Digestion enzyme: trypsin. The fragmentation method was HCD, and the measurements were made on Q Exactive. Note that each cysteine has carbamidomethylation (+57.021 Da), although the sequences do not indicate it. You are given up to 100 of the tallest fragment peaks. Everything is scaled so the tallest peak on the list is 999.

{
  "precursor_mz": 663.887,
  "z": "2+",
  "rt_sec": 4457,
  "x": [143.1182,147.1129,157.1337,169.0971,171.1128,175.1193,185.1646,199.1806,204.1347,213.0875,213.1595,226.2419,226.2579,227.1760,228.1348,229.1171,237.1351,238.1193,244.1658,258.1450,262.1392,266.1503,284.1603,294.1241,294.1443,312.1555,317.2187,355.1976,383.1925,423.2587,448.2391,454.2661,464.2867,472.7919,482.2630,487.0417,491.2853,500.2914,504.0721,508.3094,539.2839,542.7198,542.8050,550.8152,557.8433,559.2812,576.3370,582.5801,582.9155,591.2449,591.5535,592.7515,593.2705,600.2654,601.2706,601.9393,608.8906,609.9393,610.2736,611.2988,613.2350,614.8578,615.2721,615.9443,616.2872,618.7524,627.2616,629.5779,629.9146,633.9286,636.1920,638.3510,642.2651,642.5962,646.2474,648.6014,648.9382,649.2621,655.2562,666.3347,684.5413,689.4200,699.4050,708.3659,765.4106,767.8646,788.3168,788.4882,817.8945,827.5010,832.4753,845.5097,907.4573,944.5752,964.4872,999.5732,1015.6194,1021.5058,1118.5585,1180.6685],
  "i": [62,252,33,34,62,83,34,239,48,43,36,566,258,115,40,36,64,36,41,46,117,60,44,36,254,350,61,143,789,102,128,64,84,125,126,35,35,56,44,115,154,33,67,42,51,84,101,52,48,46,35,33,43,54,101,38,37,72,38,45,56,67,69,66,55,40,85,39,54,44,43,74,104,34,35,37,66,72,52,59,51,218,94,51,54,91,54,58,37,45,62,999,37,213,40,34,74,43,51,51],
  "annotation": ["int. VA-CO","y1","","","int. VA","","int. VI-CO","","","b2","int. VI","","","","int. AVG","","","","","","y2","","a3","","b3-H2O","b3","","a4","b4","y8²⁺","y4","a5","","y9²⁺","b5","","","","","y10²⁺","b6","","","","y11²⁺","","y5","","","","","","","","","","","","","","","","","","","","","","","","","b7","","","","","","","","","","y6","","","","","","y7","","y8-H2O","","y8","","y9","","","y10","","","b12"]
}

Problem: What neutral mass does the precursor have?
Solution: Subtract 1.00728 from the m/z and multiply the result by 2: 1325.759 Da.

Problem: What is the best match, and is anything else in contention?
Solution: (pyro)-QTVAVGVIKSVDK (prob. 99%)

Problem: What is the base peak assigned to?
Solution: Identity of m/z 845.5097: y8 - the last 8 residues (GVIKSVDK), charge 1+.

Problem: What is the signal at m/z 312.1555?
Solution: m/z: 312.1555 | Ion: b3 | Description: the first 3 residues (QTV), charge 1+